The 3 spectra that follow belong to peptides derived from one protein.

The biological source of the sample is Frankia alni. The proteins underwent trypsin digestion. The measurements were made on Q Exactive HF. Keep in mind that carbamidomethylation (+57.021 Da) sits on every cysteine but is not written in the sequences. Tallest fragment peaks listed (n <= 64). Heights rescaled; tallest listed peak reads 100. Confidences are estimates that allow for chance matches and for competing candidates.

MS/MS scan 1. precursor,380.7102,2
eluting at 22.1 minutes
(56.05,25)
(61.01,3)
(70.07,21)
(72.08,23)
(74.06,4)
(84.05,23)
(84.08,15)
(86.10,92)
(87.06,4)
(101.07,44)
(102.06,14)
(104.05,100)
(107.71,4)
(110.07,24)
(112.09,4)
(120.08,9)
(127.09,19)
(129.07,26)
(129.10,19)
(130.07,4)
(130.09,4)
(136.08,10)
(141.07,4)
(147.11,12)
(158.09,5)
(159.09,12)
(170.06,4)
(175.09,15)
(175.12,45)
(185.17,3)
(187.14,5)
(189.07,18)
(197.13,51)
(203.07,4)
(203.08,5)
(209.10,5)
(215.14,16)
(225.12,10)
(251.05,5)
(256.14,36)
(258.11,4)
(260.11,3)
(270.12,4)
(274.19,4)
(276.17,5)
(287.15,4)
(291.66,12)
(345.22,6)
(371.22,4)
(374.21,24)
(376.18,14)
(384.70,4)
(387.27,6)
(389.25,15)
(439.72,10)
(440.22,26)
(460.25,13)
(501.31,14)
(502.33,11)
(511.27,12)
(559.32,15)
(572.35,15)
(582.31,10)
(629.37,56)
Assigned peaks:
immonium M 104.05
immonium L/I 86.10
y6+ 629.37
y1+ 175.12
immonium V 72.08
b2+ 189.07
y5+ 572.35
y4+ 501.31
y3+ 387.27
y1-NH3+ 158.09
immonium R-NH3 112.09
y2+ 274.19
immonium N 87.06
b3+ 260.11
Likeliest peptide: MGANLVR (99%)

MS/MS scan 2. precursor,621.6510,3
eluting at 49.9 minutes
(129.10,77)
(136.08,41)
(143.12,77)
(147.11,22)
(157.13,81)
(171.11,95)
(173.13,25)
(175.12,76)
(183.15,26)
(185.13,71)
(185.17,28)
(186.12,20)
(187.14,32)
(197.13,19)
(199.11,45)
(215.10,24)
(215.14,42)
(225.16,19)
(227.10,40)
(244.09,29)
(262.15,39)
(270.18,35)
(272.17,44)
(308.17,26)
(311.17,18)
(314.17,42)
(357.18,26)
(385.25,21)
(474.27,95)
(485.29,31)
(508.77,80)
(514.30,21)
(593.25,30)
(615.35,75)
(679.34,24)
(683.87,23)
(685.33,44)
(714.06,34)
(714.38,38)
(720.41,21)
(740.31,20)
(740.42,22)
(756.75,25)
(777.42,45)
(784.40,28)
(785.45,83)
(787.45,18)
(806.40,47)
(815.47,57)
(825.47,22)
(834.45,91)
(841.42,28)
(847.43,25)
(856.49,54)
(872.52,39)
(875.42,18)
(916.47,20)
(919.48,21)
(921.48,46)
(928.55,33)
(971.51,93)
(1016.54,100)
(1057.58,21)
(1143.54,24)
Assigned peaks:
b2+ 171.11
y4+ 474.27
y8+ 834.45
a2+ 143.12
y1+ 175.12
y9+ 921.48
y7+ 777.42
b6+ 685.33
internal-VDV 314.17
immonium Y 136.08
b8+ 841.42
b7+ 784.40
b3+ 308.17
b12+ 1143.54
y6+ 720.41
y5++ 311.17
Likeliest peptide: GIHYVDVGTSGGVFGLER (99%)

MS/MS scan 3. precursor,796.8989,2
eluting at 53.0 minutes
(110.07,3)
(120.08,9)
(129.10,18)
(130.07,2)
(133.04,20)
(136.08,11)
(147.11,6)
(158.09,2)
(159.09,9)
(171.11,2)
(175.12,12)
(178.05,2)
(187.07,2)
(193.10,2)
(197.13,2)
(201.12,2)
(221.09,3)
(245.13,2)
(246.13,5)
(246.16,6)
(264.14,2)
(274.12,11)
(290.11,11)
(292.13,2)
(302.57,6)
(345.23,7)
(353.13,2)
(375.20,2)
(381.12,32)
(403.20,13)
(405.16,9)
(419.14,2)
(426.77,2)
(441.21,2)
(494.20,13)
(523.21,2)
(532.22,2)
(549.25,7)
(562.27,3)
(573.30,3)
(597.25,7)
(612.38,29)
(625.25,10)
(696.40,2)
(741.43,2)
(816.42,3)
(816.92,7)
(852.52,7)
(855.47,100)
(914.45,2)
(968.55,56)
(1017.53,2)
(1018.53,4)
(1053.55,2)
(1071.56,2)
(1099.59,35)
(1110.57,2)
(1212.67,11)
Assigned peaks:
y9+ 855.47
y10+ 968.55
y11+ 1099.59
b3+ 381.12
y6+ 612.38
immonium C(cam) 133.04
b4+ 494.20
y1+ 175.12
y12+ 1212.67
immonium Y 136.08
internal-CL 274.12
b5+ 625.25
internal-CLM 405.16
a5+ 597.25
y3+ 345.23
y2+ 246.16
b2+ 221.09
a3+ 353.13
internal-GE 187.07
internal-IG 171.11
y7+ 741.43
a2+ 193.10
internal-LM 245.13
y1-NH3+ 158.09
Likeliest peptide: GYCLMIGGEPAVVAR (99%)

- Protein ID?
  6-phosphogluconate dehydrogenase (gnd, Q0RQF3).

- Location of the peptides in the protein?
  MGANLVR (11-17), GIHYVDVGTSGGVFGLER (111-128), GYCLMIGGEPAVVAR (129-143).

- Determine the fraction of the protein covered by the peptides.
  Coverage 12% (40/341 residues).